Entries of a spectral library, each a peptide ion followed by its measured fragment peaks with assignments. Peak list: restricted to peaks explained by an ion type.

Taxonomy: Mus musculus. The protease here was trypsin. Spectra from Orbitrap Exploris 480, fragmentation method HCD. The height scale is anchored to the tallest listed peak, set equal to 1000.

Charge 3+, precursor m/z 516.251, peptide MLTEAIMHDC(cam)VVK
```text
(110.071, 159) (imm. H)
(129.102, 299) (y1-H2O)
(130.086, 228) (y1-NH3)
(147.113, 455) (y1)
(217.137, 1000) (a2)
(245.132, 125) (b2)
(246.181, 123) (y2)
(302.134, 324) (internal TEA)
(379.186, 97) (y6(2+))
(415.220, 106) (internal LTEA)
(444.705, 95) (y7(2+))
(505.278, 103) (y4)
(620.307, 154) (y5)
(757.365, 302) (y6)
(888.403, 367) (y7)
(1001.488, 95) (y8)
(1072.528, 134) (y9)
```
Estimated confidence: high